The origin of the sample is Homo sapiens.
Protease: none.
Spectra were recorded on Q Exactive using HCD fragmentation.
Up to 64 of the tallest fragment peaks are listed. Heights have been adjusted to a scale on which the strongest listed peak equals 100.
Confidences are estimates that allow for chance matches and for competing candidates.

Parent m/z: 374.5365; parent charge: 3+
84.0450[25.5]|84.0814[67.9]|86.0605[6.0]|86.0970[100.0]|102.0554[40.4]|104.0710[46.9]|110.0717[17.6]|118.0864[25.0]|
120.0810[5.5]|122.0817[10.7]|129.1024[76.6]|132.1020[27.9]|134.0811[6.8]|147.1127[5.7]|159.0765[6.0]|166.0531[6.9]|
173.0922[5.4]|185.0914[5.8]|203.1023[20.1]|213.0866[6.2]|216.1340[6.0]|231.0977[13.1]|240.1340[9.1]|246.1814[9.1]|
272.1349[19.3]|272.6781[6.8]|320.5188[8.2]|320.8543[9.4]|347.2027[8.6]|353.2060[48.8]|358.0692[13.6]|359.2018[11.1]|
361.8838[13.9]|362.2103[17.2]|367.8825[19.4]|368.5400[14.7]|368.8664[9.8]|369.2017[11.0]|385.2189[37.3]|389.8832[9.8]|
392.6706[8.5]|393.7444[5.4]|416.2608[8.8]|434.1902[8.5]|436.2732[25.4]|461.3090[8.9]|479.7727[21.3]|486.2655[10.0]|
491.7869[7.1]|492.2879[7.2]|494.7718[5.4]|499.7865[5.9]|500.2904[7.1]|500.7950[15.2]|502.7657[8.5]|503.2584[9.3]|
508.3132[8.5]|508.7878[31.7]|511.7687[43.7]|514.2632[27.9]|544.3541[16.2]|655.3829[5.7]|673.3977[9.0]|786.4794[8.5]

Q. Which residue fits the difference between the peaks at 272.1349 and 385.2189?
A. Taking the difference yields 113.0840, in agreement with leucine or isoleucine (L/I), residue mass 113.0841.

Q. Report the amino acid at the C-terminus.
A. V, valine.

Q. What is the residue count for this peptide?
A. 9 residues long.

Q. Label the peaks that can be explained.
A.
118.09,y1
246.18,y2
461.31,y4
369.20,y6(2+)
272.13,b2
385.22,b3
514.26,b4
502.77,b8(2+)
486.27,a4
353.21,p-CH4SO(3+)
368.54,p-H2O(3+)
368.87,p-NH3(3+)
84.05,imm(E-H2O)
84.08,imm(K-NH3)
86.10,imm(L/I)
102.06,imm(E)

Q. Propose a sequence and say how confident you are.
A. RDLEM[Oxidation]SKKV (prob. 99%)

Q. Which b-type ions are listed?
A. b2, b3, b4 and b8.

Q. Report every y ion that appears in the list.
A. y1, y2, y4 and y6.

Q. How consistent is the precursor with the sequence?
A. Theoretical m/z = 374.5376, thus error = -3.0 ppm.

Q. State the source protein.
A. Sororin (CDCA5, Q96FF9), residues 134 to 142.